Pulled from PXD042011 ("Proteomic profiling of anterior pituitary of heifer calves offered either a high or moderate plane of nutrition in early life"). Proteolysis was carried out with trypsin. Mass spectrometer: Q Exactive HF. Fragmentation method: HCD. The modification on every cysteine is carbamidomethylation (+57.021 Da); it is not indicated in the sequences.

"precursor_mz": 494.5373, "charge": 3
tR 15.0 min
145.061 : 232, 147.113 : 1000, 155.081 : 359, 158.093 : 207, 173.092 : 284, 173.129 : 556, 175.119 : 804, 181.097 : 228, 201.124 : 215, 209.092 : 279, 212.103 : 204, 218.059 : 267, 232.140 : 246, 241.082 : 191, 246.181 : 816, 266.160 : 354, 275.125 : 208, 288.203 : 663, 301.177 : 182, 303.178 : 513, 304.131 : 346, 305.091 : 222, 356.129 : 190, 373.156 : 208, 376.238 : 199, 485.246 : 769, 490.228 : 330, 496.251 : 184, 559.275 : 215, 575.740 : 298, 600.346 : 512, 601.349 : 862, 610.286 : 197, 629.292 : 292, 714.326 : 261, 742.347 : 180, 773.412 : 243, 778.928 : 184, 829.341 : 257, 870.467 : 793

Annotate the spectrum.
175.119 → y1+
232.140 → y2+
181.097 → y3++
490.228 → y4+
714.326 → y6+
829.341 → y7+
575.740 → y10++
158.093 → y1-NH3+
173.092 → a2+
304.131 → a3+

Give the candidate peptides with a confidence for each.
1. EAMSAYDSHEEGR - 0.99

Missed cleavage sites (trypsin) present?
Zero.

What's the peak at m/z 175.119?
m/z 175.119 is labelled y1+, which refers to the last residue (R), charge 1+.

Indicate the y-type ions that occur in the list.
y1, y2, y3, y4, y6, y7 and y10.

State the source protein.
Glycogen debranching enzyme (AGL, A0AAA9SJD1), residues 579 to 591.